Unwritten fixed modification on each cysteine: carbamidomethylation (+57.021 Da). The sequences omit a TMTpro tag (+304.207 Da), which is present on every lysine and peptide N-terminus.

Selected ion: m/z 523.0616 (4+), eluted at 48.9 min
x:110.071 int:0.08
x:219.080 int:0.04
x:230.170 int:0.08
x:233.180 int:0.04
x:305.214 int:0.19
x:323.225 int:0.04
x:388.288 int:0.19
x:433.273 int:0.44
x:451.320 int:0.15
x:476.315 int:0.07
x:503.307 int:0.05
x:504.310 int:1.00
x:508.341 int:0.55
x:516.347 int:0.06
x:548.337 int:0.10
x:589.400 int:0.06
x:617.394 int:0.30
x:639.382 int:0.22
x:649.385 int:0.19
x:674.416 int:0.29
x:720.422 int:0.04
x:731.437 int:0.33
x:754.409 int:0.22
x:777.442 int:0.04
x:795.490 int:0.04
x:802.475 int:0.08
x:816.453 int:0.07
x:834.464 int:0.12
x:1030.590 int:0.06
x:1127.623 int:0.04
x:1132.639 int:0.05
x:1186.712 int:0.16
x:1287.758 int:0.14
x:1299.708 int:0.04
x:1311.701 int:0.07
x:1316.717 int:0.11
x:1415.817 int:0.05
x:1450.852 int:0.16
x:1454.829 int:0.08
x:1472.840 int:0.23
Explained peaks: 451.320 y1, 508.341 y2, 639.382 y3, 754.409 y4, 1186.712 y5, 1287.758 y6, 1415.817 y8, 1472.840 y9, 433.273 b1, 504.310 b2, 617.394 b3, 674.416 b4, 731.437 b5, 802.475 b6, 1450.852 b9, 1454.829 y9-H2O, 476.315 a2, 589.400 a3, 548.337 KD internal, 649.385 TKD internal, 720.422 ATKD internal, 305.214 whole tag
Peptide matches:
#1 QALGGATKDMGK, very high
Bond coverage: 11 of 11; Order not shown by the fragments: none

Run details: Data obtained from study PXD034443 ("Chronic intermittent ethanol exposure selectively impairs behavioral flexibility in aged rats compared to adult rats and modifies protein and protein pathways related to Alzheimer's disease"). In terms of species, the sample is from Rattus norvegicus. Recorded for this sample: material: hippocampus; time: young adult (8 weeks old at start); tmt mix: ethanol gavage and water gavage rats; fraction: 12. The peptides come from proteins digested with trypsin. Spectra from Q Exactive HF.